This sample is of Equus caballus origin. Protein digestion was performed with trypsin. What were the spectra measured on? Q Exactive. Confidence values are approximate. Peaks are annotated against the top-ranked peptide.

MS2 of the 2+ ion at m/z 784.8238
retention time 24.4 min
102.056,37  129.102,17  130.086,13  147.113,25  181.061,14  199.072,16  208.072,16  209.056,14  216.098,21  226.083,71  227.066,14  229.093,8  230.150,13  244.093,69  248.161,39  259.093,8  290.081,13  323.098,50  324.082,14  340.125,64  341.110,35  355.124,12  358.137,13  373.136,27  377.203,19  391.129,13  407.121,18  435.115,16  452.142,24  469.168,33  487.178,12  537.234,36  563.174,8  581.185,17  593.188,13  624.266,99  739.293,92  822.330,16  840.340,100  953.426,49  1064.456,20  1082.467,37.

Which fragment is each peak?
147.113 [y1 +K]; 248.161 [y2 +T]; 377.203 [y3 +E]; 537.234 [y4 +C[Carbamidomethyl]]; 624.266 [y5 +S]; 739.293 [y6 +N[Deamidated]]; 840.340 [y7 +T]; 953.426 [y8 +L]; 1082.467 [y9 +E]; 244.093 [b2 +EN]; 358.137 [b3 +N]; 487.178 [b4 +E]; 129.102 [y1-H2O]; 130.086 [y1-NH3]; 230.150 [y2-H2O]; 822.330 [y7-H2O]; 1064.456 [y9-H2O]; 226.083 [b2-H2O]; 227.066 [b2-NH3]; 340.125 [b3-H2O]; 341.110 [b3-NH3]; 469.168 [b4-H2O]; 102.056 [a1]; 216.098 [a2]; 229.093 [int(NN)]; 259.093 [int(EE)]; 290.081 [int(C[Carbamidomethyl]E)]; 355.124 [int(NEE-H2O)]; 373.136 [int(NEE)]; 391.129 [int(C[Carbamidomethyl]ET)]

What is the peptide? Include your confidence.
1. ENNEELTN[Deamidated]SC[Carbamidomethyl]ETK: confident, 99%

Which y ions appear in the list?
y1, y2, y3, y4, y5, y6, y7, y8 and y9.